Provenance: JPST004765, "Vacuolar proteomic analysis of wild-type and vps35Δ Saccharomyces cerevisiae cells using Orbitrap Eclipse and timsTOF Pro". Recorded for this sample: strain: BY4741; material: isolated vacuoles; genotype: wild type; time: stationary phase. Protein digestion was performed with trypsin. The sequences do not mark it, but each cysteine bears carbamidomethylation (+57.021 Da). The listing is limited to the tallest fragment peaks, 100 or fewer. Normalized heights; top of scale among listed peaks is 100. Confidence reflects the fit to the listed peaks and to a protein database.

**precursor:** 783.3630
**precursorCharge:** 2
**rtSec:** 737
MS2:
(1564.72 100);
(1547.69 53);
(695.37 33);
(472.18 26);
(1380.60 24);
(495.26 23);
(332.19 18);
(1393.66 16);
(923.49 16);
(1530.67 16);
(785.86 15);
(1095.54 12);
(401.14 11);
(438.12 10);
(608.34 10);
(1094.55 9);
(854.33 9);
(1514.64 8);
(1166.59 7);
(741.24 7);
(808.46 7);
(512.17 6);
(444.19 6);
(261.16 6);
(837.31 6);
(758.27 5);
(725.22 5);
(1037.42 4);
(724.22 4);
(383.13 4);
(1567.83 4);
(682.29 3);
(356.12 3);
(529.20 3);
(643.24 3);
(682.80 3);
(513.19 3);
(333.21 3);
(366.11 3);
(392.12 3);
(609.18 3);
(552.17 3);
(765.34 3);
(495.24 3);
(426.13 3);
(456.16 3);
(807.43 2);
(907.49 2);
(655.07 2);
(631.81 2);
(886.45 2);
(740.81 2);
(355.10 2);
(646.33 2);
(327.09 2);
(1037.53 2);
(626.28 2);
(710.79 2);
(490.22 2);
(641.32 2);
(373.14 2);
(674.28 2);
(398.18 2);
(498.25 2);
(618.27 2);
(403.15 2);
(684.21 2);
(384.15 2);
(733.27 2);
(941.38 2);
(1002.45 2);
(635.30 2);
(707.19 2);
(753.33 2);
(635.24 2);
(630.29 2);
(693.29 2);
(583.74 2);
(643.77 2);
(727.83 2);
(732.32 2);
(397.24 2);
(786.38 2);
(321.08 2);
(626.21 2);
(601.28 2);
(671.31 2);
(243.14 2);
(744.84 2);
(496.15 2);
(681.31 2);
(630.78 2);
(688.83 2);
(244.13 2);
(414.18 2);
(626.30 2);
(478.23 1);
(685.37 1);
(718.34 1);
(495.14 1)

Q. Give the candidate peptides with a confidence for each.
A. GDNNAGNDISLYANK
P(correct): 0.99

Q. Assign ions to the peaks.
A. 261.16 y2 | 332.19 y3 | 495.26 y4 | 608.34 y5 | 695.37 y6 | 808.46 y7 | 923.49 y8 | 1037.53 y9 | 1094.55 y10 | 1393.66 y13 | 401.14 b4 | 472.18 b5 | 529.20 b6 | 643.24 b7 | 758.27 b8 | 243.14 y2-H2O | 244.13 y2-NH3 | 478.23 y4-NH3 | 631.81 y12-NH3²⁺ | 688.83 y13-NH3²⁺ | 383.13 b4-H2O | 512.17 b6-NH3 | 626.21 b7-NH3 | 741.24 b8-NH3 | 854.33 b9-NH3 | 941.38 b10-NH3 | 444.19 a5

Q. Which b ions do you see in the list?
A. b4, b5, b6, b7 and b8.

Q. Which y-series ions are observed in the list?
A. y2, y3, y4, y5, y6, y7, y8, y9, y10 and y13.

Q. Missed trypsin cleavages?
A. Missed sites: 0.

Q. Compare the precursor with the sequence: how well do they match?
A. From the calculated m/z, 783.3632, an error of -0.2 ppm follows.